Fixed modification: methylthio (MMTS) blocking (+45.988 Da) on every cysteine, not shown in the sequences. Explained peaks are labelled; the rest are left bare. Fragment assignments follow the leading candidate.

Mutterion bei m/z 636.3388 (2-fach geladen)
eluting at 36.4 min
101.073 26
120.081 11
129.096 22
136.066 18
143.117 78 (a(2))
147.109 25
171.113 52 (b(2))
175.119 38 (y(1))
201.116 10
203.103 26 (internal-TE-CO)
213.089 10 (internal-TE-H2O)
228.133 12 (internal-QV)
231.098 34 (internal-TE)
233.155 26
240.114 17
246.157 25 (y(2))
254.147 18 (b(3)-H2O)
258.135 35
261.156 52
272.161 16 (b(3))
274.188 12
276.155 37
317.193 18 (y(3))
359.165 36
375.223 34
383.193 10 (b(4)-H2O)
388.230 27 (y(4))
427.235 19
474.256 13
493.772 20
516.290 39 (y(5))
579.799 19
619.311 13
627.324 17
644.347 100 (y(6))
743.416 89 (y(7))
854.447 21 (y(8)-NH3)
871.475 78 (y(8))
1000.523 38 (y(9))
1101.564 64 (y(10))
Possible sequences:
1. AVTEQVQQAAAR	confident, 99%
Elemental formula: C52H90N18O19
Calculated monoisotopic mass: 1270.6630 Da
Error: +0.1 ppm
Bonds covered: 10 of 11
Source protein: Pyridoxal phosphate homeostasis protein (PROSC, A0A8V0Z0W5)
Residues: 18-29
Taxon: Gallus gallus
Order taken from the database: A1-V2

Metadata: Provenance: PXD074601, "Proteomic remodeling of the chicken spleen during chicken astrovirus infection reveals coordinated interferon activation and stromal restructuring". Derived from Gallus gallus. Sample details: strain: specific-pathogen-free White Leghorn; material: spleen; time: 4 days post-infection. Cleavage enzyme: trypsin. Measurements were performed with Q Exactive as the instrument.